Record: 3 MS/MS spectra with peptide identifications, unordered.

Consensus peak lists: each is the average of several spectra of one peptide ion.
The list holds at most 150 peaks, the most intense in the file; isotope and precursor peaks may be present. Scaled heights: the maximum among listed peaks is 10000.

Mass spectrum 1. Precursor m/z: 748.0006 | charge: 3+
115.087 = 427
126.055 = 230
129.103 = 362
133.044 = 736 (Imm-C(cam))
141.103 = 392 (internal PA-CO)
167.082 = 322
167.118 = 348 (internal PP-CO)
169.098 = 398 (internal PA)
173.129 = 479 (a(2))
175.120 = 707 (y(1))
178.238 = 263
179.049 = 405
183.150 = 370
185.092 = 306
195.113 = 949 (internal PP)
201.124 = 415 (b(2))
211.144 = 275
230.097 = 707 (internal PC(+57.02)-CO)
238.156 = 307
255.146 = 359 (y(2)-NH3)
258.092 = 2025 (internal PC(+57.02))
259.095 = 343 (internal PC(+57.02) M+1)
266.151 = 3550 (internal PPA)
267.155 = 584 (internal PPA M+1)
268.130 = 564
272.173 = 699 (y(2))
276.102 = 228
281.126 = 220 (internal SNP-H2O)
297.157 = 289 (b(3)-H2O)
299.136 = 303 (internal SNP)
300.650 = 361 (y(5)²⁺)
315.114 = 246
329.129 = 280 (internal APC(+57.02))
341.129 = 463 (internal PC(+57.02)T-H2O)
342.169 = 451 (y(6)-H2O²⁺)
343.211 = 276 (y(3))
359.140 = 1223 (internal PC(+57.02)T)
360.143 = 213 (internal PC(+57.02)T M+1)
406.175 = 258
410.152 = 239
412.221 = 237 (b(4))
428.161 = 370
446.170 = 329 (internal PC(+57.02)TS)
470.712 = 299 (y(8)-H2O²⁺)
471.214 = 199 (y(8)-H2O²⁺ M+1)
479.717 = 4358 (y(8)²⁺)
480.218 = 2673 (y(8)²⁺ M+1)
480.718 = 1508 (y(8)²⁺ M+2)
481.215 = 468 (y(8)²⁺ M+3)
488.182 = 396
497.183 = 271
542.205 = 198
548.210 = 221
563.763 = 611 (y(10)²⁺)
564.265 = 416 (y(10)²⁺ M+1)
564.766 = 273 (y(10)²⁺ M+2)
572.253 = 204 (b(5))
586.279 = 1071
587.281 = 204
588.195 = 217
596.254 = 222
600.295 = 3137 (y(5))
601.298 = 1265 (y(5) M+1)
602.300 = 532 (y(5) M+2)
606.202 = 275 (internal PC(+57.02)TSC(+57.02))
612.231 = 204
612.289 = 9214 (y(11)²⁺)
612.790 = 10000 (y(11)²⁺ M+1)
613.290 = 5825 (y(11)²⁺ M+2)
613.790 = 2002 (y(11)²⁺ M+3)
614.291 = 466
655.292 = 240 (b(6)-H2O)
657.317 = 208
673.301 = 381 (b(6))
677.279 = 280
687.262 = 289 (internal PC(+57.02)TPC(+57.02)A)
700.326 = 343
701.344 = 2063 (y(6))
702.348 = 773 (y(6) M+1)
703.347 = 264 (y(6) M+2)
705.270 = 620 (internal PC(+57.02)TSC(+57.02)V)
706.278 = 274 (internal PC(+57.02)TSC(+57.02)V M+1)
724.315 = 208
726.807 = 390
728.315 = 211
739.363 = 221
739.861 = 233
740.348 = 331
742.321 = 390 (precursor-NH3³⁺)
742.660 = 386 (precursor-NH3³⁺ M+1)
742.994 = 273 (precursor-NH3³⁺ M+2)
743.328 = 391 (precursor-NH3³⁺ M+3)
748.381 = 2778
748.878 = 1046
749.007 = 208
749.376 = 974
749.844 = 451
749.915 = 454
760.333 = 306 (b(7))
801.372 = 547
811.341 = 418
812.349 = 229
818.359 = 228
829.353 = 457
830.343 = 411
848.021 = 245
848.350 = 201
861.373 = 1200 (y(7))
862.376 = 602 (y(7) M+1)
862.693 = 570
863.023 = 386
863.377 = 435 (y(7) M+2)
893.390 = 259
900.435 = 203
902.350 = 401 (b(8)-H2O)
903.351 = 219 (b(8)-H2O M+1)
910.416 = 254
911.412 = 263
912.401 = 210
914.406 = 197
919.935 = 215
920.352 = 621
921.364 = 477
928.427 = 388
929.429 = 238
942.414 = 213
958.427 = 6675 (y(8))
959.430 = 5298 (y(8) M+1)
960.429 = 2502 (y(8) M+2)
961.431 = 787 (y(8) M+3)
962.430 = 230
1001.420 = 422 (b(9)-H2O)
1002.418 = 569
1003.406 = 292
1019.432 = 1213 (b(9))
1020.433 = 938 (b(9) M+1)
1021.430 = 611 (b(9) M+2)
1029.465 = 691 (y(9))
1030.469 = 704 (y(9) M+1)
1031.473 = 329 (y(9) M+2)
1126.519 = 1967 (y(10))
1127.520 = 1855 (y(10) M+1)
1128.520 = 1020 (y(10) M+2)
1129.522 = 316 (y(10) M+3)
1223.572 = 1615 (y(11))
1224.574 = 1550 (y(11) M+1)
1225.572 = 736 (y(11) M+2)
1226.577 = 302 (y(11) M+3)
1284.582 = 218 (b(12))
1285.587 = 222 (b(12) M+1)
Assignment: LSNPC(+57.02)TSC(+57.02)VPPAPC(+57.02)TPC(+57.02)APR, 99%

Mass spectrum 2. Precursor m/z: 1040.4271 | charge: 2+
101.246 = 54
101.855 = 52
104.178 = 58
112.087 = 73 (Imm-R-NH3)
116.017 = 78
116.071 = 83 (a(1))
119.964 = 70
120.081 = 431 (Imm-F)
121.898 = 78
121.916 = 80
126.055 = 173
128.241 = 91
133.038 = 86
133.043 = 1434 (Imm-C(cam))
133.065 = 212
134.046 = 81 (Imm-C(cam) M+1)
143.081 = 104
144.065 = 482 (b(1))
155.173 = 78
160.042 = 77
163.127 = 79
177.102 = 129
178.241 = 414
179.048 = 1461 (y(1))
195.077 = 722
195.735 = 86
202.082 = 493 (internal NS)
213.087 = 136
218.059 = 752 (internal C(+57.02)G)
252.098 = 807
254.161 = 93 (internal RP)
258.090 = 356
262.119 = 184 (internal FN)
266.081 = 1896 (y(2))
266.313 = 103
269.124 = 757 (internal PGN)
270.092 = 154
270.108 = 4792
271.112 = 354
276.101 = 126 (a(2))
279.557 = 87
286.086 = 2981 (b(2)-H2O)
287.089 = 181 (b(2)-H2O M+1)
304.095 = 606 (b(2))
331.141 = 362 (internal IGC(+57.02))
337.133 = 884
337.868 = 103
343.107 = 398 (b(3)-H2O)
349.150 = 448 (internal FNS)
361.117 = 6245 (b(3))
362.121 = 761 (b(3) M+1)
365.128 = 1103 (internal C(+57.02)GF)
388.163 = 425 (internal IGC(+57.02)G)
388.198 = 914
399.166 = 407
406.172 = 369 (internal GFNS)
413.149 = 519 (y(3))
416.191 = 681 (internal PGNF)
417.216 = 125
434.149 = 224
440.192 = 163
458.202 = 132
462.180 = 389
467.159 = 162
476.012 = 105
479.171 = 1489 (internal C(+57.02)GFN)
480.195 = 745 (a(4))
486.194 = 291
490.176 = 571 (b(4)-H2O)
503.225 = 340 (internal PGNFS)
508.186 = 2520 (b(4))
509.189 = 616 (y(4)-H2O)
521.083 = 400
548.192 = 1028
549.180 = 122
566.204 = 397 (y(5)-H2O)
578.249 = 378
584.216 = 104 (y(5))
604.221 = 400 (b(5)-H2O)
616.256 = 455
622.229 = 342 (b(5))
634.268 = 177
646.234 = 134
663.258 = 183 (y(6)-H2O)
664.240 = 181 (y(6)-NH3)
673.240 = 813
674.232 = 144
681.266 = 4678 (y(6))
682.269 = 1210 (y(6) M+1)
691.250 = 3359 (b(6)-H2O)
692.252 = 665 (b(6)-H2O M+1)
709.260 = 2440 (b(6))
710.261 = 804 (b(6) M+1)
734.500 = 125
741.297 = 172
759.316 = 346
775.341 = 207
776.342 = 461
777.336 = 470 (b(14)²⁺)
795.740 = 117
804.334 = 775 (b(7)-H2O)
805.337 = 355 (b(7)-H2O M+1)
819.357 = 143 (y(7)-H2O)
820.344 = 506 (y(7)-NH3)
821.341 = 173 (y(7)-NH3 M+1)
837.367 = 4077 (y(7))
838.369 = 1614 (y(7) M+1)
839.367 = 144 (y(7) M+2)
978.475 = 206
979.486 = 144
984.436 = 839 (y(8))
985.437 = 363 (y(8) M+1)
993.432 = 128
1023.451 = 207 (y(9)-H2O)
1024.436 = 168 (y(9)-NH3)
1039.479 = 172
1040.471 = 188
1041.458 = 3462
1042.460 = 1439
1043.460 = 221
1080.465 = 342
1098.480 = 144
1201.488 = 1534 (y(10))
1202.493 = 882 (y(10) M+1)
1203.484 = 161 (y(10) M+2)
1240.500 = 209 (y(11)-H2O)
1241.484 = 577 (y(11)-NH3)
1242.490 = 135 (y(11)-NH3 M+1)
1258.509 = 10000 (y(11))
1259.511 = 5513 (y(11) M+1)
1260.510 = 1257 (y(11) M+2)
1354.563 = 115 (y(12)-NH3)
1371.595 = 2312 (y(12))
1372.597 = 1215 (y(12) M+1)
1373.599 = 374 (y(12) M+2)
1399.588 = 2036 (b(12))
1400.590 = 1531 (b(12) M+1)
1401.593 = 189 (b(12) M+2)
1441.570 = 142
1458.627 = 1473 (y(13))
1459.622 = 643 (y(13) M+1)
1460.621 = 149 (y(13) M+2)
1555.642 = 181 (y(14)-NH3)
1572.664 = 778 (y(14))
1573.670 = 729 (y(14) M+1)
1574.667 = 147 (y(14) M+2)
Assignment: (+42.01)-TC(+57.02)GFNSIGC(+57.02)GFRPGNFSC(+57.02), 99%

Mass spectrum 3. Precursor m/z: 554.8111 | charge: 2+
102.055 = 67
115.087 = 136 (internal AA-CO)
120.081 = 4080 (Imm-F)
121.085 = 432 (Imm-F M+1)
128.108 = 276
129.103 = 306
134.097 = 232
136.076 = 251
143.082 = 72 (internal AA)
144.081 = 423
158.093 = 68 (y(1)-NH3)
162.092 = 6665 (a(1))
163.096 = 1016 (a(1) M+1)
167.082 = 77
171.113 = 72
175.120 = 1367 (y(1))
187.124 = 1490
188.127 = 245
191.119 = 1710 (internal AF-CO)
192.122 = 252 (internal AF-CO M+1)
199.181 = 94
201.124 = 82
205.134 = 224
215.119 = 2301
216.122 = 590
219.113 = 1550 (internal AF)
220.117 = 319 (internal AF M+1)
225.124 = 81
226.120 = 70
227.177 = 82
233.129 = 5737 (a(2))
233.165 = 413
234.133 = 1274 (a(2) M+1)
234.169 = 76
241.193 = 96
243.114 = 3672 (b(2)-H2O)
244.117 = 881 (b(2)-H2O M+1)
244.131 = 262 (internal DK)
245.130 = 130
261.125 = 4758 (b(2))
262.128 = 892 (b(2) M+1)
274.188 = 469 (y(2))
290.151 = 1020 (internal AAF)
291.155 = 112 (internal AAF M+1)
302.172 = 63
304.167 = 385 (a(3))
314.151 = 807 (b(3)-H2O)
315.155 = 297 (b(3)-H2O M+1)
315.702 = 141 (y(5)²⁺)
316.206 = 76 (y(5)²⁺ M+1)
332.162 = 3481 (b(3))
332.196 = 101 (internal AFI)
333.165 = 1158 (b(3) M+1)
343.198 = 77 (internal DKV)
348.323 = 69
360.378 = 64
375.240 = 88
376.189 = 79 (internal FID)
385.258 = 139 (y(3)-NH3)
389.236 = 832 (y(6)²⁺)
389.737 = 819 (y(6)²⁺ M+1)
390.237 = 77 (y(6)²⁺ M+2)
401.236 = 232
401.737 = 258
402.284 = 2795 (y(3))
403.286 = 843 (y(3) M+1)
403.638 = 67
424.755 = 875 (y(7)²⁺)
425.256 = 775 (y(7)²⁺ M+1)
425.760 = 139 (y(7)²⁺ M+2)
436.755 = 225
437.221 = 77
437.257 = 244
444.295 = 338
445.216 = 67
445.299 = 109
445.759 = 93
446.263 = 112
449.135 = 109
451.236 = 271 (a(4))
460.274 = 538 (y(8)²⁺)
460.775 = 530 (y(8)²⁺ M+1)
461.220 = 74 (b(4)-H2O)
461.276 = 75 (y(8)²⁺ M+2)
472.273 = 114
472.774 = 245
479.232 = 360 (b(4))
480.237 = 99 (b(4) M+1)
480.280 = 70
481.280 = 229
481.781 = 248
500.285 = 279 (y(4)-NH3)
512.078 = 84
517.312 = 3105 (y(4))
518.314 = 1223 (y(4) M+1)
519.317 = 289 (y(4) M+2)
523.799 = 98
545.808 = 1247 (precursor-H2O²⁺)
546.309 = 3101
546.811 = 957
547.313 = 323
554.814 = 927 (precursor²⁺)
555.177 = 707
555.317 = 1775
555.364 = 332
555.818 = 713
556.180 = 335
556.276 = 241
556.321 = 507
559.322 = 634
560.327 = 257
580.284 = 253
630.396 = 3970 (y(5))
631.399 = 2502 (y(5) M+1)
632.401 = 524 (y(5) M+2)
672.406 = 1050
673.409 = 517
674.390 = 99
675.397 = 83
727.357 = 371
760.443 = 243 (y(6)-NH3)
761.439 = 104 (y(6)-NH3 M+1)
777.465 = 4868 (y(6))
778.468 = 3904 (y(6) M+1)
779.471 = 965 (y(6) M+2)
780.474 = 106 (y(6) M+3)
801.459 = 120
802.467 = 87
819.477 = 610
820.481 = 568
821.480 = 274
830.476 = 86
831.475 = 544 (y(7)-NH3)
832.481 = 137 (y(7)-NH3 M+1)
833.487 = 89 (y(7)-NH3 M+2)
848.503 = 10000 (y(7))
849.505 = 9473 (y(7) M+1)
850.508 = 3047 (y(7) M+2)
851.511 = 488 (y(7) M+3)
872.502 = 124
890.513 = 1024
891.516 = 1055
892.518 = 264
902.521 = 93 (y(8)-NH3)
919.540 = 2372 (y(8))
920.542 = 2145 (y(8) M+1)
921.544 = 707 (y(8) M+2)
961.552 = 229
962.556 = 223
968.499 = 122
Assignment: (+42.01)-FAAFIDKVR, 99%

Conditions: Source organism: Homo sapiens. Fragmentation used: HCD.